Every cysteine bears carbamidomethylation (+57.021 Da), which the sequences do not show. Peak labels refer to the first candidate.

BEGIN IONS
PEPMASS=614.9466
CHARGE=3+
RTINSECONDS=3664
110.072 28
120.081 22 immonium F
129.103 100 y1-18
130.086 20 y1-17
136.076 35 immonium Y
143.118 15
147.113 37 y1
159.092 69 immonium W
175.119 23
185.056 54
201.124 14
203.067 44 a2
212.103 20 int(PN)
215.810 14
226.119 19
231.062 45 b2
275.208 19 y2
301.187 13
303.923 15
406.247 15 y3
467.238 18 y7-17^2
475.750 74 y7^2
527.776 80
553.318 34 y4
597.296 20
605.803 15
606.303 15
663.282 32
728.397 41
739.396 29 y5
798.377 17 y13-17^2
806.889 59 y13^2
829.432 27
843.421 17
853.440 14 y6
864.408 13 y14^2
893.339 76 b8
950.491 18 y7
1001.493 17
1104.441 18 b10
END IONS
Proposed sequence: N[Deamidated]DGNYRGDPNWFMKK - 99%
Modifications: deamidation on N1; Precursor mass error: +1.3 ppm; Share of listed intensity explained: 63%; Source protein: Transgelin (Tagln, P37804); Protein positions: 141-155; Order not fixed by the main ion series: G3-D8

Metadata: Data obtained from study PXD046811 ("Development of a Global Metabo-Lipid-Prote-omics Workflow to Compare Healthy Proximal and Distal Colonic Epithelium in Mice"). The sample is from Mus musculus. Recorded for this sample: genotype: wild type; health: healthy. The protease here was trypsin. Run on Q Exactive HF-X, fragmented with HCD.